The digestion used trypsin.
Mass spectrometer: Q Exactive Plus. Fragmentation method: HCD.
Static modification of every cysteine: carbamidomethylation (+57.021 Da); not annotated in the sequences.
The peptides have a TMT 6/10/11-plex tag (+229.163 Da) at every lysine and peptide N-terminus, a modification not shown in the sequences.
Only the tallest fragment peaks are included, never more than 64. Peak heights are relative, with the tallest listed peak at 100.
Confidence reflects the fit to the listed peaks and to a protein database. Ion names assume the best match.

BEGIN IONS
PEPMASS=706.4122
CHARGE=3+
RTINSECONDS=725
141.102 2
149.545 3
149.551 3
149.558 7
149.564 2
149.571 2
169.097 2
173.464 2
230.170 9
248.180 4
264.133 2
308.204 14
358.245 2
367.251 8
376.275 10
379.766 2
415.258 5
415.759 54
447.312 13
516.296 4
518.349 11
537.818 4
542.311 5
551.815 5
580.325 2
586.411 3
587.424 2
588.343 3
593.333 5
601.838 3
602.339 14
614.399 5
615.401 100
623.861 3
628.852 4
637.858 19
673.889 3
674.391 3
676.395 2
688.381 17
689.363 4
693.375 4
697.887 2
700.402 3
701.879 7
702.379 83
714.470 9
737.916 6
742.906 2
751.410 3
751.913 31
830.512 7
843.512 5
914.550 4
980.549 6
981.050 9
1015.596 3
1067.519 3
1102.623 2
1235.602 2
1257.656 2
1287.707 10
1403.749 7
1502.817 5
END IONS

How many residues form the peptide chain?
The peptide is 15 residues long.

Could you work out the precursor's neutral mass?
2116.215 Da = 3 × (m/z − 1.00728).

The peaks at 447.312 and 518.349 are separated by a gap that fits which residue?
A residue mass of 71.037, that of alanine (A), matches the observed gap of 71.037.

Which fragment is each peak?
mz,ion
376.275,y1 +K
447.312,y2 +A
518.349,y3 +A
615.401,y4 +P
308.204,y4 2+
714.470,y5 +V
843.512,y6 +E
914.550,y7 +A
1015.596,y8 +T
1287.707,y12
587.424,b1 +K
358.245,b2 2+ +Q
830.512,b3 +N[Deamidated]
415.759,b3 2+
516.296,b6 2+ +GGS
1102.623,b7 +A
551.815,b7 2+
602.339,b8 2+ +T
637.858,b9 2+ +A
1403.749,b10 +E
702.379,b10 2+
1502.817,b11 +V
751.913,b11 2+
593.333,b8-H2O 2+
628.852,b9-H2O 2+
693.375,b10-H2O 2+
742.906,b11-H2O 2+
700.402,p-H2O 3+
141.102,int. PA-CO
169.097,int. PA
230.170,whole tag

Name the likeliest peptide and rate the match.
KQN[Deamidated]GGSATAEVPAAK, probability 0.99